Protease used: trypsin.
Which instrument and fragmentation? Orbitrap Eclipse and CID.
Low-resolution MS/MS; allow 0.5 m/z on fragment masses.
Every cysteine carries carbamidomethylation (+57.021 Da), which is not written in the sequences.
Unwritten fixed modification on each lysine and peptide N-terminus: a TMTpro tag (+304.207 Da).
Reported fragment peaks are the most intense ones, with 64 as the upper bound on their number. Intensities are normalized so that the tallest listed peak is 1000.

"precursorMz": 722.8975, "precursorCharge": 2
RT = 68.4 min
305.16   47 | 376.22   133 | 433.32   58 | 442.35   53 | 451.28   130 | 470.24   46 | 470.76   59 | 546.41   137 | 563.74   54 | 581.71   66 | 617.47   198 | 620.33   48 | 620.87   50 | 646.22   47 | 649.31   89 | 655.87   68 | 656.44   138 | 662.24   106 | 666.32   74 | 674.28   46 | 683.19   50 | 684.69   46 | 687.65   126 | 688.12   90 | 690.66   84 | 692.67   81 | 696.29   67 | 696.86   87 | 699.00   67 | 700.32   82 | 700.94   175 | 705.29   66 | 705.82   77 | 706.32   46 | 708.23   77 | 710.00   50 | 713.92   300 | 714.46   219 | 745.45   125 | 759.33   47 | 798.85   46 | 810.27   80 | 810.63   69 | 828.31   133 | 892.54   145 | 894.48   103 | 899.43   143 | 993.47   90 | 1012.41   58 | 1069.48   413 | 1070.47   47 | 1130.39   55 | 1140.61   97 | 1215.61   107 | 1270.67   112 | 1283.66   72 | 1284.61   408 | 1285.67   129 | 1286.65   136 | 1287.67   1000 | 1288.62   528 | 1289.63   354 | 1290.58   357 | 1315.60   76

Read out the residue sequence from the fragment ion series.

Neutral mass 1443.780 Da (precursor m/z 722.8975, 2+).

y ladder as read from the C-terminus, with water plus a proton (19.018) as the base:
y(n) 700.32: +681.30 = a gap, left open
y(n) 828.31: +127.99 = possibly Q, or A + G (order not shown)
y(n) 899.43: +71.12 = A
y(n) 1012.41: +112.98 = L/I
y(n) 1069.48: +57.07 = G
Delta (MH+ - last y): 375.31 = A with the terminal +304.21

Series: b; read from: N-terminus; start: a proton (1.007):
b1 376.22: +375.21 = A with the terminal +304.21
b2 433.32: +57.10 = G
b3 546.41: +113.09 = L/I
b4 617.47: +71.06 = A
b5 674.28: +56.81 = G
b6 745.45: +71.17 = A
b7 892.54: +147.09 = F
b8 993.47: +100.93 = T
b10 1270.67: +277.20 = possibly N + Y (order not shown)
What is left from the last b ion to MH+ less water: 156.11 = R

That gives AGLAGAFT<gap 277.20>R; these steps do not settle the rest. Each L may be isoleucine.

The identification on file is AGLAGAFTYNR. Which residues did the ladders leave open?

277.20 Da is YN, whose residues add up to 277.106.
Calculated mass 1443.780 Da; observed 1443.780 Da.

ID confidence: near certain
Fragment matches:
376.22: b_1
433.32: b_2
546.41: b_3
617.47: b_4
656.44: b_5-H2O
674.28: b_5
700.32: y_5
713.92: precursor-H2O²⁺
745.45: b_6
828.31: y_7
892.54: b_7
899.43: y_8
993.47: b_8
1012.41: y_9
1069.48: y_10
1070.47: y_10 M+1
1270.67: b_10